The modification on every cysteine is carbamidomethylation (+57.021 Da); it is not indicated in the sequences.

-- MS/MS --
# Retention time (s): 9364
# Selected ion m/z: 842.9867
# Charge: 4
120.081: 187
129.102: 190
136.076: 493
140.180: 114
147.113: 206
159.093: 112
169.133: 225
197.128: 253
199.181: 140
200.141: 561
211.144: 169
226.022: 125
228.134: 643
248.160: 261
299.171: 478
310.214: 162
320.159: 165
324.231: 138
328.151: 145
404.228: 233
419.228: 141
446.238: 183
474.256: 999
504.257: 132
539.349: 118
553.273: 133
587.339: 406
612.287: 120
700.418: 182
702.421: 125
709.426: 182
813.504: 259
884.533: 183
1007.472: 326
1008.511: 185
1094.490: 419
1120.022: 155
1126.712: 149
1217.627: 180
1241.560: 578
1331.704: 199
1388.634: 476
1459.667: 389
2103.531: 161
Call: LLGVYGSWMPLLVYGVVPVLSGLAALLLPETK
ID confidence: highly likely
Elemental formula: C163H262N34O40S; Theoretical neutral mass: 3367.9233 Da; Explained intensity: 37%; Bonds covered: 8 of 31; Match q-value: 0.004; Protein match: Solute carrier family 22 member 12 (Slc22a12, Q8CFZ5); Protein positions: 488-519; Taxon: Mus musculus
Peak labels: 129.102 -> y1-H2O+, 136.076 -> imm. Y, 147.113 -> y1+, 159.093 -> imm. W, 199.181 -> a2+, 248.160 -> y2+, 310.214 -> int(PVL), 320.159 -> int(GVY), 328.151 -> int(PET), 419.228 -> int(VYGV), 474.256 -> y4+, 587.339 -> y5+, 700.418 -> y6+, 813.504 -> y7+, 884.533 -> y8+, 1217.627 -> b11+

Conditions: Origin (species): Mus musculus. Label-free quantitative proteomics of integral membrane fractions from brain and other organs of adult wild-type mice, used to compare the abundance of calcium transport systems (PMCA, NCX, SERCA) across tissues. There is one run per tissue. Sample details: genotype: wild type; material: kidney; extract: integral membrane fraction (carbonate-extracted); time: adult. Cleavage enzyme: trypsin.